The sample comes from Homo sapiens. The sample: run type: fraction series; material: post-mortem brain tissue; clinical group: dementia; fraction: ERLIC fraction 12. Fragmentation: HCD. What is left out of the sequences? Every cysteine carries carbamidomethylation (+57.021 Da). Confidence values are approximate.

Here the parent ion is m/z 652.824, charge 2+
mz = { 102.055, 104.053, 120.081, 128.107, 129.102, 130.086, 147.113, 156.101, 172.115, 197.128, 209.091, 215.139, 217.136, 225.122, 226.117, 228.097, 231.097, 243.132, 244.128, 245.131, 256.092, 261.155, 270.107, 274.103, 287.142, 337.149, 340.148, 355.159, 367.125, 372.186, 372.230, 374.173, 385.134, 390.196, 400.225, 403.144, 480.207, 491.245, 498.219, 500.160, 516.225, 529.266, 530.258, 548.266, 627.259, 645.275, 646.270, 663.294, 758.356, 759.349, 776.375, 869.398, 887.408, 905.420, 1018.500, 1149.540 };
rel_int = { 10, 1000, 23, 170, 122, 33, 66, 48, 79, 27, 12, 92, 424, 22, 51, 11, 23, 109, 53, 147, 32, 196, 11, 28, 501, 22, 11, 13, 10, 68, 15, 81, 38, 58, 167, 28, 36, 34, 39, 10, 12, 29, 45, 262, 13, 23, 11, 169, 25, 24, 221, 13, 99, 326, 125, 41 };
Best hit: [Acetyl]-LMLELDGTENK - 99%
PTMs: acetylation on the N-terminus | Theoretical neutral mass: 1303.6330 Da | Matched intensity: 91% | Bond coverage: 10 of 10 | Protein match: Gamma-enolase (ENO2, P09104) | Protein's organism: Homo sapiens | Precursor neutral mass: 1303.633 Da
Peak identities:
mz,ion
102.055,imm E
104.053,imm M
128.107,a1+
129.102,y1-H2O+
130.086,y1-NH3+
147.113,y1+
156.101,b1+
215.139,int(LE-CO)
217.136,int(ML-CO)
225.122,int(LE-H2O)
231.097,int(TE)
243.132,int(LE)
244.128,y2-NH3+
245.131,int(ML)
256.092,int(DGT-H2O)
261.155,y2+
274.103,int(DGT)
287.142,b2+
372.186,y3-H2O+
372.230,a3+
374.173,int(MLE)
390.196,y3+
400.225,b3+
403.144,int(DGTE)
491.245,y4+
529.266,b4+
530.258,y5-H2O+
548.266,y5+
645.275,y6-H2O+
646.270,y6-NH3+
663.294,y6+
759.349,y7-NH3+
776.375,y7+
887.408,y8-H2O+
905.420,y8+
1018.500,y9+
1149.540,y10+